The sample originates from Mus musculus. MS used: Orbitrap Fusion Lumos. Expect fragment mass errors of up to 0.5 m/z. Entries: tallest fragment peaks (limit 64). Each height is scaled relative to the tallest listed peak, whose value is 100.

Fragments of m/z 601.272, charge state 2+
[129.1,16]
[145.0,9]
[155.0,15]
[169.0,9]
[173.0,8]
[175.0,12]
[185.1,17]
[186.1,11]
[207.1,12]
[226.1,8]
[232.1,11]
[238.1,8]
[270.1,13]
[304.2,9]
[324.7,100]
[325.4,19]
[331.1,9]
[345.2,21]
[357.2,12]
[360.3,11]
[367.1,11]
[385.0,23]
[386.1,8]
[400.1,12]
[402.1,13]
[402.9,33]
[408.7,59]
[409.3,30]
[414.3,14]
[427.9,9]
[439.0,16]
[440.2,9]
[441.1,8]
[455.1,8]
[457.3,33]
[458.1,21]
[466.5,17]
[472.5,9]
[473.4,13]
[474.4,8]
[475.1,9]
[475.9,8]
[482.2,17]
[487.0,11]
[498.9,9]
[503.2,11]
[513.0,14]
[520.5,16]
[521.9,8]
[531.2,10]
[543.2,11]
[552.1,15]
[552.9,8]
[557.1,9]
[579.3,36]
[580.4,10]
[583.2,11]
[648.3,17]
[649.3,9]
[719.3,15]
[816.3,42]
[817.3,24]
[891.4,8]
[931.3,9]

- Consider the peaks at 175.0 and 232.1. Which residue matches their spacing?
  For a gap of 57.1, the match is glycine (G), with residue mass 57.0.

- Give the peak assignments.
  175.0 (y1); 232.1 (y2); 345.2 (y3); 482.2 (y4); 579.3 (y5); 817.3 (y7); 173.0 (b2); 385.0 (b4); 648.3 (y6-H3PO4); 324.7 (y6-H3PO4^2); 719.3 (y7-H3PO4); 816.3 (y8-H3PO4); 408.7 (y8-H3PO4^2); 155.0 (b2-H2O); 270.1 (b3-H2O); 367.1 (b4-H2O); 145.0 (a2); 357.2 (a4); 386.1 (b4 iso1); 580.4 (y5 iso1); 649.3 (y6-H3PO4 iso1)

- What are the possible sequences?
  ATDPAS[Phospho]PHIGR, near certain

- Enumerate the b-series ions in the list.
  b2 and b4.

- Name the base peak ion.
  The signal at m/z 324.7 corresponds to y6-H3PO4^2, namely the last 6 residues (SPHIGR), charge 2+ after loss of phosphoric acid.

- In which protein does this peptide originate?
  Supervillin (Svil, Q8K4L3), residues 45 to 55.

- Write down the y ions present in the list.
  y1, y2, y3, y4, y5 and y7.